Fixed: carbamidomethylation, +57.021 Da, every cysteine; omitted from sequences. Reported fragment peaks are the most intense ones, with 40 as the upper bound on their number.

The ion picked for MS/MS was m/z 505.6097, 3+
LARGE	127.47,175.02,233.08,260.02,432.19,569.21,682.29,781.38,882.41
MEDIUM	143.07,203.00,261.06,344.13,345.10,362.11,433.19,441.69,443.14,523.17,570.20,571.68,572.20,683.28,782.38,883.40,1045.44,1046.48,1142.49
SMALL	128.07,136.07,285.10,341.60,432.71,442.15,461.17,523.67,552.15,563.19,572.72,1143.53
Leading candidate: AMGLPYTVLHGSIR
Match confidence: confident, 99%
Explained intensity: 68%
Bond coverage: 10 of 13
Precursor neutral mass: 1513.807 Da
Residues the ladder does not order: A1-M2, G11-I13
Annotated peaks: 136.07 = Y immonium, 175.02 = y1, 203.00 = b2, 260.02 = b3, 285.10 = y5²⁺, 341.60 = y6²⁺, 432.19 = y4, 441.69 = y8²⁺, 523.17 = y9²⁺, 552.15 = y5-NH3, 563.19 = y10-NH3²⁺ or y10-H2O²⁺, 569.21 = y5, 570.20 = y5 isotope, 572.20 = y10²⁺, 682.29 = y6, 683.28 = y6 isotope, 781.38 = y7, 782.38 = y7 isotope, 882.41 = y8, 883.40 = y8 isotope, 1045.44 = y9, 1046.48 = y9 isotope, 1142.49 = y10, 1143.53 = y10 isotope

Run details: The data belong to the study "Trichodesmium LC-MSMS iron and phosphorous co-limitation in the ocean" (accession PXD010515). This one is from Trichodesmium erythraeum IMS101. Conditions of this sample: strain: IMS101. Proteins were subjected to digestion with trypsin. Instrument = Orbitrap Fusion. Fragment m/z values are accurate only to about 0.5.